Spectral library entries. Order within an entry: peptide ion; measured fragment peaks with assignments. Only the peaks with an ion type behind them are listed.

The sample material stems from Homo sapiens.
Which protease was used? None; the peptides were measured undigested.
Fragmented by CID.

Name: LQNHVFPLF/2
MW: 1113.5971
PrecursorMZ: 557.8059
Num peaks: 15
166.086 6 y1
183.149 6 int(PL-CO)
211.144 11 int(PL)
279.170 3 y2
376.222 57 y3
410.207 10 b7-NH3++
418.724 13 b7++
466.752 10 b8-NH3++
475.265 72 b8++
523.291 10 y4
592.319 12 b5
739.388 100 b6
836.438 6 b7
873.460 3 y7
949.523 32 b8
Conf.: 99%

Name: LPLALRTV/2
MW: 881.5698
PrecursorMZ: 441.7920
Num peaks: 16
183.149 10 a2
211.144 15 b2
219.133 4 y2
282.180 5 int(PLA)
324.227 7 b3
336.723 4 y6++
367.270 5 a4
375.235 6 y3
383.252 5 b7++
385.249 100 y7++
395.264 7 b4
488.318 23 y4
559.356 33 y5
664.453 4 b6
672.440 36 y6
769.495 7 y7
Conf.: 99%

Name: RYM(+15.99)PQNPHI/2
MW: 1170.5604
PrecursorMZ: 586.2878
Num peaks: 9
366.213 16 y3
467.206 14 b3
512.227 3 b8-NH3++
520.739 57 b8++
554.287 100 p-CH4SO++
692.317 8 b5
705.368 9 y6
742.361 10 b6-CH4SO
806.360 55 b6
Conf.: 99%